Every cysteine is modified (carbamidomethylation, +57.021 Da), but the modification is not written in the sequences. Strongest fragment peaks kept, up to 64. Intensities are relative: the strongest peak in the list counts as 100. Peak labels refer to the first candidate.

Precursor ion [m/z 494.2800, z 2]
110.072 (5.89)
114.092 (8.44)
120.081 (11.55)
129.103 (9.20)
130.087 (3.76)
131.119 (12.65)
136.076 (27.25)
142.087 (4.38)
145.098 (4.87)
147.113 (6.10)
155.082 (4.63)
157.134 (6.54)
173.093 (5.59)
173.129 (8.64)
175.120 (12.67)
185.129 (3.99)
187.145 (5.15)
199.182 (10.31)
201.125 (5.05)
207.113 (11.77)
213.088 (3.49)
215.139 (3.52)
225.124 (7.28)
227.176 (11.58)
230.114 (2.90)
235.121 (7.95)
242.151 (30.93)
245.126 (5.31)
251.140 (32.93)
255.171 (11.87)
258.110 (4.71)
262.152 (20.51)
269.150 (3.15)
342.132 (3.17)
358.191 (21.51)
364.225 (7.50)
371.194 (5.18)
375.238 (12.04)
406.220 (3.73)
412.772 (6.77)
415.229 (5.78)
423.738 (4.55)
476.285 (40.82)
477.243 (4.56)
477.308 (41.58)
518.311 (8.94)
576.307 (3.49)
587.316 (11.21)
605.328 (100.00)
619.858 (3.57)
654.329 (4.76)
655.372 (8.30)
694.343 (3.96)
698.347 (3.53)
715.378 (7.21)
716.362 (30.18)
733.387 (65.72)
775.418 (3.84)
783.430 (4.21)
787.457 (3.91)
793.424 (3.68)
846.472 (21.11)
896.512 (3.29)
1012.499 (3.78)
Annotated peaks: y1 +R (175.120), y2 +S (262.152), y3 +I (375.238), y4 +T (476.285), y5 +E (605.328), y6 +Q (733.387), y7 +L (846.472), y7 2+ (423.738), b1 +[Acetyl]-V (142.087), b2 +L (255.171), y2-NH3 (245.126), y5-H2O (587.316), y6-H2O (715.378), y6-NH3 (716.362), y6-H2O 2+ (358.191), y7-NH3 2+ (415.229), a1 (114.092), a2 (227.176), int(IS-CO) (173.129), int(TI-CO) (187.145), int(IS) (201.125), int(TI) (215.139), int(QE-CO) (230.114), int(LQ) (242.151), int(QE) (258.110), int(LQE) (371.194)
Possible sequences: {"[Acetyl]-VLQETISR": "near certain, 99%"}
PTMs: acetylation on the N-terminus
Elemental formula: C42H74N12O15
Error: +5.9 ppm
Matched intensity: 60%
Taxon: Homo sapiens
Observed mass: 986.545 Da
Residues the ladder does not order: none

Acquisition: The sample analysed here came from Homo sapiens. The peptides come from proteins digested with trypsin. The data were collected using HCD fragmentation.